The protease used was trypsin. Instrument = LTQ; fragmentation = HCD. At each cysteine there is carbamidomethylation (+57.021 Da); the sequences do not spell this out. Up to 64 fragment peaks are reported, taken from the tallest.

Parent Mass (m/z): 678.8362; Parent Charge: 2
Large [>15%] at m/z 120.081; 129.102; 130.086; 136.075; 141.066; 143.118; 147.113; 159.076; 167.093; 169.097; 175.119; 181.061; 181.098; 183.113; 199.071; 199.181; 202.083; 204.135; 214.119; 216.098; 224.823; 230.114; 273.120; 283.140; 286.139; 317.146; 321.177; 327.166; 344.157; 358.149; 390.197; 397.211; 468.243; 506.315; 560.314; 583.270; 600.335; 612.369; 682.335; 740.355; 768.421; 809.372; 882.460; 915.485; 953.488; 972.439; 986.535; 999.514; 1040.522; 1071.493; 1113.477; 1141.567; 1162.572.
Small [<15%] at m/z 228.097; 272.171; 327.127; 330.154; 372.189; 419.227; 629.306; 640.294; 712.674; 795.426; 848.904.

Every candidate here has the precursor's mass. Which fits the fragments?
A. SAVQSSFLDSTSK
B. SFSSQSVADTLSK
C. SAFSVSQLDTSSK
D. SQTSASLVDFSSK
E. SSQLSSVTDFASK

(D)

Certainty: confident
Peak assignments:
216.098,b2
129.102,y1-H2O
120.081,imm F
1141.567,y11
882.460,y8
1040.522,y10
147.113,y1
468.243,y4
583.270,y5
682.335,y6
130.086,y1-NH3
953.488,y9
199.071,b2-NH3
321.177,y3
317.146,b3
795.426,y7